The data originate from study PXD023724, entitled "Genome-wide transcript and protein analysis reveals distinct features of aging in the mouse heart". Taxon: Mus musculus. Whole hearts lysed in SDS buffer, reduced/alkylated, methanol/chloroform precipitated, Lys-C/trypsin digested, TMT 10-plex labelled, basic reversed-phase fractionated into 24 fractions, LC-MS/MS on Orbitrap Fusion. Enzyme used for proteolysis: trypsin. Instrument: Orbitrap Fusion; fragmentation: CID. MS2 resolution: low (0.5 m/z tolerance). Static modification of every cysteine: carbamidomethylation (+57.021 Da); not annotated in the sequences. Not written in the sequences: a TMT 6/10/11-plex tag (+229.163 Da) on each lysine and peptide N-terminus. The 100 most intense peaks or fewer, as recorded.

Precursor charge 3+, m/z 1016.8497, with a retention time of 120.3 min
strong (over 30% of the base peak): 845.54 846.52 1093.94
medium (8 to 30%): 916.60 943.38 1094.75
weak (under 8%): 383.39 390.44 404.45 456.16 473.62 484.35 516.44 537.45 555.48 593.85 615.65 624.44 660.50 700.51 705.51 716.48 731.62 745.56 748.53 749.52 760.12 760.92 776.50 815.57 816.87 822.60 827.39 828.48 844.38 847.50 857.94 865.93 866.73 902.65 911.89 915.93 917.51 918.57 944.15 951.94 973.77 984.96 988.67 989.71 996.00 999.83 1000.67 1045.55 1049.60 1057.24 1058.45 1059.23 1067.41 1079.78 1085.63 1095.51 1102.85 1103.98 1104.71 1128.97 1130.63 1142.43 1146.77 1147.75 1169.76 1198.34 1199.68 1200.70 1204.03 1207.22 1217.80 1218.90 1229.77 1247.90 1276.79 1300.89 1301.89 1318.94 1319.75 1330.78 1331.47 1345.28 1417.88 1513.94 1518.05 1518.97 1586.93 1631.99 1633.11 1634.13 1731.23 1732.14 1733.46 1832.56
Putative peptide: ATNGSGQATSTAELLVTAETAPPNFSQR (confidence 0.90)
Error: -2.9 ppm | Matched intensity: 59% | Backbone bonds with an ion: 4 of 27 | Taxon: Mus musculus | Residues the ladder does not order: A1-L14, T17-A18, E19-R28
Annotated peaks: 760.12 b_14++, 816.87 b_15++, 845.54 y_7 or b_7, 865.93 b_16++, 916.60 y_8 or b_8, 943.38 b_18-H2O++, 1093.94 b_21-H2O++ or y_21-H2O++, 1146.77 y_10, 1147.75 y_10 M+1, 1631.99 b_15, 1633.11 b_15 M+1